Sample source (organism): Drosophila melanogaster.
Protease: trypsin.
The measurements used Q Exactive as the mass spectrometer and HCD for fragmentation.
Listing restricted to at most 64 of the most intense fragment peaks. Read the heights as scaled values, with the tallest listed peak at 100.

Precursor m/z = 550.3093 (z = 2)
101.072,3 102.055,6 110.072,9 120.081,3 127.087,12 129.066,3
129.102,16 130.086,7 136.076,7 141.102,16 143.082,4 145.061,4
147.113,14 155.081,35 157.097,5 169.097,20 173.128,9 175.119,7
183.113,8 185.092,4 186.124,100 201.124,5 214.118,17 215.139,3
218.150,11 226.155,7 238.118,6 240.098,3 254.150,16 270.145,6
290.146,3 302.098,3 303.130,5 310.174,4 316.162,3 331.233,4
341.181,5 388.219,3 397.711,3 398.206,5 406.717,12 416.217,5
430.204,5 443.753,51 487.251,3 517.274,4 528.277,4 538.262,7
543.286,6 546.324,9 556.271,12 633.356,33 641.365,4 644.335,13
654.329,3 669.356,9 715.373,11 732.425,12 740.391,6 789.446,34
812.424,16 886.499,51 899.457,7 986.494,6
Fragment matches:
- 147.113: y1
- 218.150: y2
- 331.233: y3
- 546.324: y6
- 633.356: y7
- 732.425: y8
- 789.446: y9
- 886.499: y10
- 443.753: y10^2+
- 214.118: b2
- 129.102: y1-H2O
- 130.086: y1-NH3
- 201.124: y2-NH3
- 186.124: a2
- 127.087: PG-CO internal
- 145.061: SG internal
- 155.081: PG internal
- 157.097: GV internal
- 254.150: VPG internal
- 303.130: SGSA internal
- 341.181: PGVS internal
- 398.206: PGVSG internal
Putative peptide: NVPGVSGSAIAK, secure
Molecular formula: C47H82N14O16 | Calculated monoisotopic mass: 1098.6033 Da | Precursor mass error: +0.7 ppm | Explained intensity: 62% | Cleavages seen: 8 of 11 | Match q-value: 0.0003